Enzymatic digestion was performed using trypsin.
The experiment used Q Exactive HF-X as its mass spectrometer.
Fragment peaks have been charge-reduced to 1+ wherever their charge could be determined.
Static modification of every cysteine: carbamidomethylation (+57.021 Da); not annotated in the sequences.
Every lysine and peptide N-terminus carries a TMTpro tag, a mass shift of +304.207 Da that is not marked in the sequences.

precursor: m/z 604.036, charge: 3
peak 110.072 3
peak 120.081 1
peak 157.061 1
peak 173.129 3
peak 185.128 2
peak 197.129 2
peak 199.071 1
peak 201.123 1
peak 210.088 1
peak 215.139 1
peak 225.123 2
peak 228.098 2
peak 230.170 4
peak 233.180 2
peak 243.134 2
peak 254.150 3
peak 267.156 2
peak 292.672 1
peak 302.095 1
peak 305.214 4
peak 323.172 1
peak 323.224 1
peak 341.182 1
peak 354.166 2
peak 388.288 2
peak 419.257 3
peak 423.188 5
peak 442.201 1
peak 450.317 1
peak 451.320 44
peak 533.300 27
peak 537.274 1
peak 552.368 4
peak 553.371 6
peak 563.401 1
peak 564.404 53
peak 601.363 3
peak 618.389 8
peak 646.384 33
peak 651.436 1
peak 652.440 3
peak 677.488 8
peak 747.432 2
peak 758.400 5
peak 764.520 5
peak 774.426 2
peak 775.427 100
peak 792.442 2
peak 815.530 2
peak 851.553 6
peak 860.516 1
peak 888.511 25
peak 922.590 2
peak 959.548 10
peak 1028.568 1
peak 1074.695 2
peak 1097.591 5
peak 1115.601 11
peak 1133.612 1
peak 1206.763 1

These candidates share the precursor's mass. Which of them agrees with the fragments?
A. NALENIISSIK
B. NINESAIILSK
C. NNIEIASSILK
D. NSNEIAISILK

NNIEIASSILK, option C.

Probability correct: 99%
Marked peaks: [(173.129, "SI-CO internal"), (185.128, "IA internal"), (201.123, "SI internal"), (215.139, "IE-CO internal"), (225.123, "IE-H2O internal"), (243.134, "IE internal"), (305.214, "whole tag"), (419.257, "b1"), (451.320, "y1"), (533.300, "b2"), (564.404, "y2"), (618.389, "a3"), (646.384, "b3"), (677.488, "y3"), (747.432, "a4"), (758.400, "b4-NH3"), (764.520, "y4"), (775.427, "b4"), (851.553, "y5"), (860.516, "a5"), (888.511, "b5"), (922.590, "y6"), (959.548, "b6"), (1028.568, "b7-H2O"), (1115.601, "b8-H2O"), (1133.612, "b8")]